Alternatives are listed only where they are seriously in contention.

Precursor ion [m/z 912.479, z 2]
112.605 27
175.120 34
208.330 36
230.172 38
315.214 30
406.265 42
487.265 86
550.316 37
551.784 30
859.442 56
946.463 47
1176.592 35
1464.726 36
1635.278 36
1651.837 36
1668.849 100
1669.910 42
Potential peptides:
1. [TMTpro]-TGSVQTSPSSTPGTGR, 0.90
Formula: C68[13C]7H127N21[15N]2O29
Bond coverage: 6 of 15
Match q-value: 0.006
Protein match: Regulating synaptic membrane exocytosis protein 2 (Rims2, Q9EQZ7)
Protein positions: 1089-1104
Protein's organism: Mus musculus
Residues the ladder does not order: G2-S3, V4-T6, P8-T11, P12-G15
Assignments: 175.12 y(1) | 406.27 b(1) | 487.27 y(5) | 550.32 b(3) | 859.44 y(9) | 946.46 y(10)

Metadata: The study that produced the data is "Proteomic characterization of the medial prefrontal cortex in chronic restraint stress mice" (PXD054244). Derived from Mus musculus. Sample conditions: material: medial prefrontal cortex. Enzyme: trypsin. Instrument for these spectra: Orbitrap Fusion Lumos.